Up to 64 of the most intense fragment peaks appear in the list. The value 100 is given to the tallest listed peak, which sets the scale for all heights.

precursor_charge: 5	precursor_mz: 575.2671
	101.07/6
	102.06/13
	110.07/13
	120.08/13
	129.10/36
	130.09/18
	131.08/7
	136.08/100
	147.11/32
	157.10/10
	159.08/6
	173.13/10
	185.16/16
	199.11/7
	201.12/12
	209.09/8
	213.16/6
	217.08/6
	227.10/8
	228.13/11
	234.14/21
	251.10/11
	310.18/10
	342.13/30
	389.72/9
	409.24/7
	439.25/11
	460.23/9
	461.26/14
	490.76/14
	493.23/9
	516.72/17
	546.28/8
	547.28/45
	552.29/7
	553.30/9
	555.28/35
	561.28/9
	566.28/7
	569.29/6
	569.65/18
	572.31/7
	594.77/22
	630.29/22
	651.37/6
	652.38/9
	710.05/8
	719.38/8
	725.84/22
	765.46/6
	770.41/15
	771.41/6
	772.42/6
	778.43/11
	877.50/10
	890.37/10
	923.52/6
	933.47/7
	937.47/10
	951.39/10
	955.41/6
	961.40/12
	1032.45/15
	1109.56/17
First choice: NHARVTVVCEPEDYAGVAAEMHGSDSK
P(correct): 0.99
Molecular formula: C119H186N36O43S2
Calculated monoisotopic mass: 2871.2916 Da
Precursor mass error: +2.6 ppm
Cleavages seen: 13 of 26
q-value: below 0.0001
Species: Mus musculus
Precursor neutral mass: 2871.299 Da
Stretches of unproven order: N1-V7, P11-D13, Y14-A15, G16-V17, E20-M21, G23-D25
Marked peaks:
	101.07/6 (?)
	102.06/13 (immonium E)
	110.07/13 (immonium H)
	120.08/13 (?)
	129.10/36 (y1-H2O)
	130.09/18 (y1-NH3)
	131.08/7 (?)
	136.08/100 (immonium Y)
	147.11/32 (y1)
	157.10/10 (int. GV)
	159.08/6 (?)
	173.13/10 (int. VT-CO)
	185.16/16 (?)
	199.11/7 (int. EP-CO)
	201.12/12 (int. VT)
	209.09/8 (int. EP-H2O)
	213.16/6 (?)
	217.08/6 (?)
	227.10/8 (int. EP)
	228.13/11 (int. AGV)
	234.14/21 (y2)
	251.10/11 (?)
	310.18/10 (?)
	342.13/30 (int. PED)
	389.72/9 (b7++)
	409.24/7 (?)
	439.25/11 (b8++)
	460.23/9 (?)
	461.26/14 (?)
	490.76/14 (b9++)
	493.23/9 (y5)
	516.72/17 (y10++)
	546.28/8 (b10-H2O++)
	547.28/45 (?)
	552.29/7 (?)
	553.30/9 (?)
	555.28/35 (b10++)
	561.28/9 (?)
	566.28/7 (?)
	569.29/6 (?)
	569.65/18 (?)
	572.31/7 (?)
	594.77/22 (y12++)
	630.29/22 (y6)
	651.37/6 (?)
	652.38/9 (?)
	710.05/8 (?)
	719.38/8 (?)
	725.84/22 (b13++)
	765.46/6 (?)
	770.41/15 (?)
	771.41/6 (?)
	772.42/6 (?)
	778.43/11 (b7)
	877.50/10 (b8)
	890.37/10 (y8)
	923.52/6 (?)
	933.47/7 (?)
	937.47/10 (?)
	951.39/10 (?)
	955.41/6 (?)
	961.40/12 (y9)
	1032.45/15 (y10)
	1109.56/17 (b10)

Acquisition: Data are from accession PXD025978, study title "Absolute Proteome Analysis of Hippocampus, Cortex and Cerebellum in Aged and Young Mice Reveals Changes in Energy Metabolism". Species of origin: Mus musculus. Label-free total protein approach proteomics comparing young (1 month) and aged (22 month) mouse brains. Hippocampus, frontal cortex and cerebellum from five animals per age group were analysed to assess age-related changes in energy metabolism and neurotransmission proteins. Sample details: strain: C57BL/10J; extract: SDS lysate, MED FASP LysC and trypsin digest. Digest: trypsin. Instrument used: Q Exactive HF. Fragmentation used: HCD.